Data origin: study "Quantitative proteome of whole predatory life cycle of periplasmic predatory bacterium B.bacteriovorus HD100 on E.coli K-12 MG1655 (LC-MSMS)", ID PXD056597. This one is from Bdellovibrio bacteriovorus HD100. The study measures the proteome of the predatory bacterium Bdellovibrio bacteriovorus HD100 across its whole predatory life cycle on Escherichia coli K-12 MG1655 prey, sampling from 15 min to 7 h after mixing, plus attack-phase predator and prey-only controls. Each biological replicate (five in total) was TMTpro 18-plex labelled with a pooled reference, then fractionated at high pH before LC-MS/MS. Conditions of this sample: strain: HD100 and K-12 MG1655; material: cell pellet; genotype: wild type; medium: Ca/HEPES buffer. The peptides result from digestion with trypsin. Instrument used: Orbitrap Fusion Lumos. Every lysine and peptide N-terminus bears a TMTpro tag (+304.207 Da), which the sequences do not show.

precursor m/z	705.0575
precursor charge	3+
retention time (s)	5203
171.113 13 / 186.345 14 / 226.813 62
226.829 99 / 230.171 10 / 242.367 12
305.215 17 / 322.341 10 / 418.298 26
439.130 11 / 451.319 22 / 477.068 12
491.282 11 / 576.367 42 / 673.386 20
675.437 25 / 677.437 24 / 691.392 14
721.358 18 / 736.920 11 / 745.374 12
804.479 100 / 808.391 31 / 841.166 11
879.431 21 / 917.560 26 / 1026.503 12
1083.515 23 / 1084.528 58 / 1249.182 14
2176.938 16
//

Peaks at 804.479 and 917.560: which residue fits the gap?
With a residue mass of 113.084, leucine or isoleucine (L/I) matches the gap of 113.081.

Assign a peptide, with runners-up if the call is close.
1) ISAVEIIGFASPTYQGR [99%]

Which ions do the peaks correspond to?
171.11 = int(AV) | 305.22 = whole tag | 418.30 = b1 | 576.37 = b3 | 675.44 = b4 | 721.36 = y6 | 804.48 = b5 | 808.39 = y7 | 879.43 = y8 | 917.56 = b6 | 1026.50 = y9 | 1083.52 = y10

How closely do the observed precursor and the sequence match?
The computed m/z is 705.0586; the error is therefore -1.6 ppm.

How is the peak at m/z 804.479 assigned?
The peak at m/z 804.479 belongs to b5, i.e. the first 5 residues (ISAVE), charge 1+.

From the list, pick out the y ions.
y6, y7, y8, y9 and y10.

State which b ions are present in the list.
b1, b3, b4, b5 and b6.